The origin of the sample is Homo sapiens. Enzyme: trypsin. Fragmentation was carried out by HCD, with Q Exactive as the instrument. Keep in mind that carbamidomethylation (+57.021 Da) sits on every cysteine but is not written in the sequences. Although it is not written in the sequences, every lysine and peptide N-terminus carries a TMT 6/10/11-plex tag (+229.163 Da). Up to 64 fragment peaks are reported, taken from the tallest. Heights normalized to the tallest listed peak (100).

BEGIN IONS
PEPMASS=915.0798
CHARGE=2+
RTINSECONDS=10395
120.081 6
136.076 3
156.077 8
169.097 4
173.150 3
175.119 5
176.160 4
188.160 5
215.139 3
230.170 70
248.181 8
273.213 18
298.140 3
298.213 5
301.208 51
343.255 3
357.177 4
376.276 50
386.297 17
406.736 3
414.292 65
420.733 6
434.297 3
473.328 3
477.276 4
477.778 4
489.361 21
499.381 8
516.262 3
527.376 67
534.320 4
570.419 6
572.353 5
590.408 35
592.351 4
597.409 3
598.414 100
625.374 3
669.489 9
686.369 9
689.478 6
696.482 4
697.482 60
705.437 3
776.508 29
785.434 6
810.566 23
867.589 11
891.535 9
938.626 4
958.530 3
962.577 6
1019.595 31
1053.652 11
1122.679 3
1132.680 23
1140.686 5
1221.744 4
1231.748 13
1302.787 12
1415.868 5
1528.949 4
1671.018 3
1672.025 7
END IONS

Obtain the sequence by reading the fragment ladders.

The precursor at m/z 915.0798, charge 2+, has a neutral mass of 1828.145 Da.

The y ladder begins at 19.018 (water plus a proton) and is read from the C-terminus:
y1 376.276: +357.258 = K(+229.16)
y2 489.361: +113.085 = L/I
y3 590.408: +101.047 = T
y4 689.478: +99.070 = V
y5 776.508: +87.030 = S
y6 891.535: +115.027 = D
y7 962.577: +71.042 = A
y8 1019.595: +57.018 = G
y9 1132.680: +113.085 = L/I
y10 1231.748: +99.068 = V
y11 1302.787: +71.039 = A
y12 1415.868: +113.081 = L/I
y13 1528.949: +113.081 = L/I
Remainder from the last y ion to MH+: 300.20 = A with the terminal +229.16

b series, read from the N-terminus, starting from a proton (1.007):
b1 301.208: +300.201 = A with the terminal +229.16
b2 414.292: +113.084 = L/I
b3 527.376: +113.084 = L/I
b4 598.414: +71.038 = A
b5 697.482: +99.068 = V
b6 810.566: +113.084 = L/I
b7 867.589: +57.023 = G
b8 938.626: +71.037 = A
b9 1053.652: +115.026 = D
b10 1140.686: +87.034 = S

ALLAVIGADSVTLK is the matched peptide, and its calculated mass is 1828.144 Da. Note that the steps do not separate L from I.

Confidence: confident, 99%
Matched peaks:
ion	m/z
y1	376.276
y2	489.361
y3	590.408
y4	689.478
y5	776.508
y6	891.535
y7	962.577
y8	1019.595
y9	1132.680
y10	1231.748
y11	1302.787
y12	1415.868
y13	1528.949
b1	301.208
b2	414.292
b3	527.376
b4	598.414
b5	697.482
b6	810.566
b7	867.589
b8	938.626
b9	1053.652
b10	1140.686
b10-H2O	1122.679
b11-H2O	1221.744
a1	273.213
a2	386.297
a3	499.381
a4	570.419
a5	669.489
int TL	215.139
int LLA	298.213
int IGAD	357.177
whole tag	230.170